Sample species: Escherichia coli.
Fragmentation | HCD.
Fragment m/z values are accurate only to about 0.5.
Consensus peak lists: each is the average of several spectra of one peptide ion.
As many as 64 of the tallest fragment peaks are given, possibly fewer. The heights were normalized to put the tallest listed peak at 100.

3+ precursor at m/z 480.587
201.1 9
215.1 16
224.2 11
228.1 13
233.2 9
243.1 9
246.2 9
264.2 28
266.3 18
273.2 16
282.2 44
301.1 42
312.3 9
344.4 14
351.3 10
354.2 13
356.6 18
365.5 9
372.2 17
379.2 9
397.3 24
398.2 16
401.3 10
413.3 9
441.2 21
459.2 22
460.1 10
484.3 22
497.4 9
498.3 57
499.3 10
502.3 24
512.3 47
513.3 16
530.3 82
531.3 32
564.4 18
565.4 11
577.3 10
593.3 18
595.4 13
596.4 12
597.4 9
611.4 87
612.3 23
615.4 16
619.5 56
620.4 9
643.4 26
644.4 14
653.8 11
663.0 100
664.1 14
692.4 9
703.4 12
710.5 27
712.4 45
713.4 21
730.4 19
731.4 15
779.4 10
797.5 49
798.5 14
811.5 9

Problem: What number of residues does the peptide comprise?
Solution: Residue count: 13.

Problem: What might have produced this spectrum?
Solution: HYASAISVL(+6.02)TDEK - 0.99

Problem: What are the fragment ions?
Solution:
273.2 a2
301.1 b2
354.2 b3-H2O
372.2 b3
441.2 b4-H2O
459.2 b4
502.3 a5
512.3 b5-H2O
513.3 b5-H2O M+1
530.3 b5
531.3 b5 M+1
593.3 y5-H2O
611.4 y5
612.3 y5 M+1
643.4 b6
710.5 y6
712.4 b7-H2O
713.4 b7-H2O M+1
730.4 b7
797.5 y7
798.5 y7 M+1
811.5 b8-H2O

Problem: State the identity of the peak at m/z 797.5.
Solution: The ion at m/z 797.5 is y7, corresponding to the last 7 residues (SVLTDEK), charge 1+.